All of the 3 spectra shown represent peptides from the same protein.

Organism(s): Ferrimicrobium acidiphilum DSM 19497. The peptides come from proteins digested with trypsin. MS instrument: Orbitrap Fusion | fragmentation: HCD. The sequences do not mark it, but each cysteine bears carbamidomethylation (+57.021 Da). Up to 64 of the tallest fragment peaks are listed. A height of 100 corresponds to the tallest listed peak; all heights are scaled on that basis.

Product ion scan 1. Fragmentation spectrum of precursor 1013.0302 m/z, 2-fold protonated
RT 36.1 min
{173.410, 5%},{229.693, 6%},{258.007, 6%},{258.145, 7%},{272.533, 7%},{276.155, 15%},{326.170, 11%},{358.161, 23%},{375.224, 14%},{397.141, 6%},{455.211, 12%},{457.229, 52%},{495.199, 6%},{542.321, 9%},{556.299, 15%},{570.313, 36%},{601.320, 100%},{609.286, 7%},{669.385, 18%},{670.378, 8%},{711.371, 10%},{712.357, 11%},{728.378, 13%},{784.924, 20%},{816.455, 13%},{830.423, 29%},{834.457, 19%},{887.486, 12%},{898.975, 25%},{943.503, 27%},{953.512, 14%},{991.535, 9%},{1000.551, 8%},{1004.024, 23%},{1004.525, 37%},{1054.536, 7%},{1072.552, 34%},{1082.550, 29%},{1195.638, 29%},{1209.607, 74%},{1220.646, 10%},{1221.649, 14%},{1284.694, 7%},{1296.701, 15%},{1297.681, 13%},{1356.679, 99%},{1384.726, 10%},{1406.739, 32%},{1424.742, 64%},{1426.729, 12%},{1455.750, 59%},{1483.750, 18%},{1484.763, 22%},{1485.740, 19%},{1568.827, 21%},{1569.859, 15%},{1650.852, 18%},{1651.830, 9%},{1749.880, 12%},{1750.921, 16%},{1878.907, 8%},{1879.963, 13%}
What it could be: {"IDEVIVFHELTQPEVEK": "99%"}
Explained peaks:
m/z 258.145: y2-H2O
m/z 276.155: y2
m/z 326.170: PEV internal
m/z 358.161: b3
m/z 375.224: y3
m/z 455.211: PEVE internal
m/z 457.229: b4
m/z 542.321: a5
m/z 570.313: b5
m/z 601.320: y5
m/z 669.385: b6
m/z 711.371: y6-H2O
m/z 712.357: y6-NH3
m/z 728.378: y12 2+
m/z 784.924: y13 2+
m/z 816.455: b7
m/z 830.423: y7
m/z 834.457: y14 2+
m/z 898.975: y15 2+
m/z 943.503: y8
m/z 953.512: b8
m/z 1004.024: prec-H2O 2+
m/z 1004.525: prec-NH3 2+
m/z 1054.536: y9-H2O
m/z 1072.552: y9
m/z 1082.550: b9
m/z 1195.638: b10
m/z 1209.607: y10
m/z 1356.679: y11
m/z 1406.739: b12-H2O
m/z 1424.742: b12
m/z 1455.750: y12
m/z 1568.827: y13
m/z 1650.852: b14

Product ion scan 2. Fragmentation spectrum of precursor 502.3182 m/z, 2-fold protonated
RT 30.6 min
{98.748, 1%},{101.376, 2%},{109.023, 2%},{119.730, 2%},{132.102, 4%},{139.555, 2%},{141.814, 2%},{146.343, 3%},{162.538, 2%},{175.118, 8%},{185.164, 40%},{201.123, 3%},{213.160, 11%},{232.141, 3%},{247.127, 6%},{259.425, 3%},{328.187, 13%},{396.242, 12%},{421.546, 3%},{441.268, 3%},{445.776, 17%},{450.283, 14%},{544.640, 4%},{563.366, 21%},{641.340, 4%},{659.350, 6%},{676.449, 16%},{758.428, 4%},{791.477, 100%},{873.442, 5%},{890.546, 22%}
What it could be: {"IVDLLFKR": "99%"}
Explained peaks:
m/z 175.118: y1
m/z 185.164: a2
m/z 213.160: b2
m/z 328.187: b3
m/z 396.242: y6 2+
m/z 441.268: b4
m/z 445.776: y7 2+
m/z 450.283: y3
m/z 563.366: y4
m/z 676.449: y5
m/z 791.477: y6
m/z 890.546: y7

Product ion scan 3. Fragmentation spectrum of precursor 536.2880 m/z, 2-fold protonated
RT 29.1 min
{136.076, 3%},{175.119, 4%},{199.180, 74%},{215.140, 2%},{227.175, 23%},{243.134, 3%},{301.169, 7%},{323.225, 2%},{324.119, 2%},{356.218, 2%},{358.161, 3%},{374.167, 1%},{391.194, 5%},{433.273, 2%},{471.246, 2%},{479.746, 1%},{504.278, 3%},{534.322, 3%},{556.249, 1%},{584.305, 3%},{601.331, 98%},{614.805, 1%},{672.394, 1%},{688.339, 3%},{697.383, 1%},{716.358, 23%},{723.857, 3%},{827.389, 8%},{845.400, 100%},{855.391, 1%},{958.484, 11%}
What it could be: {"LIEDPLSER": "99%"}
Explained peaks:
m/z 175.119: y1
m/z 199.180: a2
m/z 215.140: IE-CO internal
m/z 227.175: b2
m/z 243.134: IE internal
m/z 301.169: y5 2+
m/z 356.218: b3
m/z 358.161: IED internal
m/z 374.167: y3-NH3
m/z 391.194: y3
m/z 471.246: b4
m/z 479.746: y8 2+
m/z 504.278: y4
m/z 584.305: y5-NH3
m/z 601.331: y5
m/z 716.358: y6
m/z 827.389: y7-H2O
m/z 845.400: y7
m/z 958.484: y8

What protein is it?
ATP-dependent Clp protease ATP-binding subunit ClpC1 (clpC1, A0A0D8FUM5).

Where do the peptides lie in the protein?
IDEVIVFHELTQPEVEK (724-740), IVDLLFKR (741-748), LIEDPLSER (791-799).

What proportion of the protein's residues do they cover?
4% of the sequence (34 out of 842 residues).